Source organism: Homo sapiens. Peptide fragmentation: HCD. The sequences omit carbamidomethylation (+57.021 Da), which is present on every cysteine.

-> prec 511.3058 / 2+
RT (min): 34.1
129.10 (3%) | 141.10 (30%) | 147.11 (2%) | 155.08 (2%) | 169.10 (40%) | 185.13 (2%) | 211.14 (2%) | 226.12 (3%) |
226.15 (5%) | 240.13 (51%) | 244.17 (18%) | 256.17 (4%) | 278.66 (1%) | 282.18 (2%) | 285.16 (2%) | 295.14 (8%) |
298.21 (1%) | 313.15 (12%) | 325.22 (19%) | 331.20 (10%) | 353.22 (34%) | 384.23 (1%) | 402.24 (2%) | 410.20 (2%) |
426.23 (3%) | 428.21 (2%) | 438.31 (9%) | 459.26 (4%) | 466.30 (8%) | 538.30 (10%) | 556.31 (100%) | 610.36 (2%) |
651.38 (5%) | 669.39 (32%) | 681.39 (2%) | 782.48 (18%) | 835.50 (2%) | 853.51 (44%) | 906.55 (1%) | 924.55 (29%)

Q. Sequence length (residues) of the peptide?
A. Length: 11 residues.

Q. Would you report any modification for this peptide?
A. Negative.

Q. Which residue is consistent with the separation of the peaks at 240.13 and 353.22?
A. They sit 113.09 apart, and that matches leucine or isoleucine (L/I) (residue mass 113.08).

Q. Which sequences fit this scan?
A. PAALLPGASPK (almost certain, 99%)

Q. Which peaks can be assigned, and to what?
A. y6 at 556.31 | b3 at 240.13 | y9 at 853.51 | b2 at 169.10 | b4 at 353.22 | y7 at 669.39 | a2 at 141.10 | y10 at 924.55 | a4 at 325.22 | y8 at 782.48 | y2 at 244.17 | int PGAS at 313.15 | y6-H2O at 538.30 | y3 at 331.20 | a5 at 438.31 | b5 at 466.30 | y7-H2O at 651.38 | y2-H2O at 226.15 | int AAL at 256.17 | y5 at 459.26 | int PGA at 226.12 | y1-H2O at 129.10 | y1 at 147.11 | y9-H2O at 835.50 | y4 at 402.24 | int AL at 185.13 | int PG at 155.08 | int LP at 211.14 | y10-H2O at 906.55 | int ALL at 298.21 | y4-H2O at 384.23 | y6²⁺ at 278.66